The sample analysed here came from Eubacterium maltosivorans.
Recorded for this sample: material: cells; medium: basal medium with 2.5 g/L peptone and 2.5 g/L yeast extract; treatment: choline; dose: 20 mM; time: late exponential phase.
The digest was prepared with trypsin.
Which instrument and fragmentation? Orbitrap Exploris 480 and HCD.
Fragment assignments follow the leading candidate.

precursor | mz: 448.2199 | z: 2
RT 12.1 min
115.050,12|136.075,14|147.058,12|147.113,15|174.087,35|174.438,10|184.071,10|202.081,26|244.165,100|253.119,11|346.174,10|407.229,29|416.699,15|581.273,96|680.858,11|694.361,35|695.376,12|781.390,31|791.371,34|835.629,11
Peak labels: y2 (244.165) | y4 (581.273) | y5 (694.361) | a2 (174.087) | y6 (781.390) | y3 (407.229) | b2 (202.081) | y1 (147.113) | imm(Y) (136.075) | b2-H2O (184.071)
Putative peptide: NSIC[Propionamide]YPK - fairly high
Monoisotopic mass: 894.4269 Da; Error: -1.9 ppm; Matched intensity: 74%; Precursor neutral mass: 894.425 Da; Stretches of unproven order: none